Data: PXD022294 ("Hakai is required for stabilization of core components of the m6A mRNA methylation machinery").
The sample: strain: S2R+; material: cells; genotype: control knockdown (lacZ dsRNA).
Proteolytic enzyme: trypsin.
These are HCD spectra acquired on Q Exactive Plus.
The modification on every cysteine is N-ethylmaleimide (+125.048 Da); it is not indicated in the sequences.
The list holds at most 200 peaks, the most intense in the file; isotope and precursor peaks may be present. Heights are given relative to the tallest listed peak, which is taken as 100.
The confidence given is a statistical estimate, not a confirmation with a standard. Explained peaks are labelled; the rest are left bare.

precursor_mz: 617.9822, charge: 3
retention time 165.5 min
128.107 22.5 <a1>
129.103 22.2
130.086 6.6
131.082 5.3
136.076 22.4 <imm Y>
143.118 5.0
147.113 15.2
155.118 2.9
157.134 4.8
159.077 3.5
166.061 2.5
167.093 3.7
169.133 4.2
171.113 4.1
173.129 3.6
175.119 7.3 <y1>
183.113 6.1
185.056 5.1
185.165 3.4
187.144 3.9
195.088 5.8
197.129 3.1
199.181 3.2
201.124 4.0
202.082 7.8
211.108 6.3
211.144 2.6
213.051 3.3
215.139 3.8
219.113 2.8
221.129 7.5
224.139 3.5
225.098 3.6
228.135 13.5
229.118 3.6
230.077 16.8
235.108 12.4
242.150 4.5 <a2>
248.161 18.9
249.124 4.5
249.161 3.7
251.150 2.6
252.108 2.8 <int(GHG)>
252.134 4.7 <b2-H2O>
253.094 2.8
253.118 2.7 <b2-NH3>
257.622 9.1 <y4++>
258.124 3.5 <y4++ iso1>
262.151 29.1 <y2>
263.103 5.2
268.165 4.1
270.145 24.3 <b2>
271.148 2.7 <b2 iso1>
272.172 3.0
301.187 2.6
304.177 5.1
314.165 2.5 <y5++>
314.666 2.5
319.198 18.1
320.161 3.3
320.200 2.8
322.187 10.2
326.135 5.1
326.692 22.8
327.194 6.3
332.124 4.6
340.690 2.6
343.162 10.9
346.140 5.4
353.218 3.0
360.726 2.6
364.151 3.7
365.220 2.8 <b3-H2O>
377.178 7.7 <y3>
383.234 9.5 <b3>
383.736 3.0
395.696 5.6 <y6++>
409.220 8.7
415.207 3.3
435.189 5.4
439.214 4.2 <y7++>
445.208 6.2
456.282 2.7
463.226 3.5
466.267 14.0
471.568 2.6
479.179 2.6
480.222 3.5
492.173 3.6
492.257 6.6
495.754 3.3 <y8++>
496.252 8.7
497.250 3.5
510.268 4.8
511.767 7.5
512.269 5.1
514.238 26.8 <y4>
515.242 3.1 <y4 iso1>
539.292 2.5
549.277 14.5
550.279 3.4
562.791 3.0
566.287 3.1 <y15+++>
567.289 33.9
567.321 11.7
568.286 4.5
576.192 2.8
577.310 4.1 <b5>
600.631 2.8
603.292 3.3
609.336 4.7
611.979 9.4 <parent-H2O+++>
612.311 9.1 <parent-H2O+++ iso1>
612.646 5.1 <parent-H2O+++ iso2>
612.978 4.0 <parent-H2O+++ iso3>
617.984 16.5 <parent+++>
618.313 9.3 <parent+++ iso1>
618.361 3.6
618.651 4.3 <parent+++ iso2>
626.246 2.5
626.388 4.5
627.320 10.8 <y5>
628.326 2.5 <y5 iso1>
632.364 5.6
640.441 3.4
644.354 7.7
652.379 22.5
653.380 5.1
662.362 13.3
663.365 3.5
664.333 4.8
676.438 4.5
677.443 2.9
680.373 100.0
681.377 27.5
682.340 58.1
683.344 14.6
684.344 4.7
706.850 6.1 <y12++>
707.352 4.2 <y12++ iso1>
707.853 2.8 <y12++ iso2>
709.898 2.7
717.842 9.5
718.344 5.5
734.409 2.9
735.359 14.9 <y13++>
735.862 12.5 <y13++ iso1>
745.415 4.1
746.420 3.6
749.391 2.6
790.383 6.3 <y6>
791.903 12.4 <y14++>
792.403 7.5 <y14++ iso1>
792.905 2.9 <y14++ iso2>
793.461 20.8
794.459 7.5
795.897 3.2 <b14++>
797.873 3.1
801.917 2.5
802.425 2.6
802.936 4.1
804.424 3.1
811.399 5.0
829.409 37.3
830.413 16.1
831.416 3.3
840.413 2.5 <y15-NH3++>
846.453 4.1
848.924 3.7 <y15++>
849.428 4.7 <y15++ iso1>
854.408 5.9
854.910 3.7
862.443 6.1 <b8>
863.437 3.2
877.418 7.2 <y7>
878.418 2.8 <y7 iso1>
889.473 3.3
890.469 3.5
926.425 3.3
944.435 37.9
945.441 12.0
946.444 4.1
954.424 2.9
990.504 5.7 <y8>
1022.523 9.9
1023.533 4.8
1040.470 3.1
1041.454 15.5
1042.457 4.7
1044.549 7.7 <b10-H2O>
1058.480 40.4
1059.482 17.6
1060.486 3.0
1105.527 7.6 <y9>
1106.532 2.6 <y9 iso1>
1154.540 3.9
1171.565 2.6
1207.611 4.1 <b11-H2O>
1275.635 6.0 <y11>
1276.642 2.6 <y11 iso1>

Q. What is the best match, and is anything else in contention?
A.
#1 (ac)-INIGHGIDLSYLHDSR [good, 85%]